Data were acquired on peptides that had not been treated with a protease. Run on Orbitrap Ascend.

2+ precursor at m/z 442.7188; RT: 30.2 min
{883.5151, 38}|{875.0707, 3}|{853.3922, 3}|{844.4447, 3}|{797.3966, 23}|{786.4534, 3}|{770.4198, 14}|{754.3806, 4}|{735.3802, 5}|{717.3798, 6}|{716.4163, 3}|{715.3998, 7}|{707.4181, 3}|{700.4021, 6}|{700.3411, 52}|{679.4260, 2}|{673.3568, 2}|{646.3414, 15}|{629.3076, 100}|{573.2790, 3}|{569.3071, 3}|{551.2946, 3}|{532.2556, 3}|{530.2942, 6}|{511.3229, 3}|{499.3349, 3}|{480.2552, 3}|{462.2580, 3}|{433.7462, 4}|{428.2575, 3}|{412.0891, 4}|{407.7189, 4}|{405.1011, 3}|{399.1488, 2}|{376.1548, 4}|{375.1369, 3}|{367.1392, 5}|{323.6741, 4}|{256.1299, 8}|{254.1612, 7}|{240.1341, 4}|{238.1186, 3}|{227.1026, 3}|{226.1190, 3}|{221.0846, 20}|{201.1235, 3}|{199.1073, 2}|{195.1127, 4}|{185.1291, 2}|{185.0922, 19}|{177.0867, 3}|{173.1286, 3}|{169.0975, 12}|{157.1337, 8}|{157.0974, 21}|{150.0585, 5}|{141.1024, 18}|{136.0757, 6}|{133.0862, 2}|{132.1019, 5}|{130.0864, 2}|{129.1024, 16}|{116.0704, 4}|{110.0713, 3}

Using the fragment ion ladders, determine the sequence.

The uncharged mass of the precursor at m/z 442.7188 (2+) is 883.423 Da.

We read the y series from the C-terminus, starting from water plus a proton (19.018):
y1 150.0585: +131.0407 = M
y3 376.1548: +226.0963 = a gap that fits E + P (order open)
y4 532.2556: +156.1008 = R
y5 629.3076: +97.0520 = P
y6 700.3411: +71.0335 = A
y7 797.3966: +97.0555 = P
Last y ion to whole peptide (MH+): 87.03 = S

With a proton (1.007) as the starting point, the b ladder from the N-terminus reads:
b2 185.0922: +184.0849 = a gap that fits P + S (order open)
b3 256.1299: +71.0377 = A
b ion 735.3802: +479.2503 = a gap, not read here
Mass difference, last b ion to MH+ minus H2O: 131.04 = M

The steps fix SPAPR[226.0963 Da]M, where a mass stands for residues that they leave open.

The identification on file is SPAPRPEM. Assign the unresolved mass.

Gap 226.0963 -> PE (226.095)
Total: 883.422 Da calculated, 883.423 Da from the precursor.

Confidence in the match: 0.99
Identified fragments: 150.0585 (y1); 157.0974 (a2); 185.0922 (b2); 199.1073 (int. PE-CO); 227.1026 (int. PE); 238.1186 (b3-H2O); 254.1612 (int. PR); 256.1299 (b3); 376.1548 (y3); 480.2552 (int. PRPE); 532.2556 (y4); 629.3076 (y5); 700.3411 (y6); 735.3802 (b7); 797.3966 (y7)
Apparently also in the isolation window: APAPSSKDL, 2+, precursor 443.24. Ions: 132.1019 (y1); 169.0975 (b2); 240.1341 (b3); 462.2580 (y4); 646.3414 (y6); 717.3798 (y7)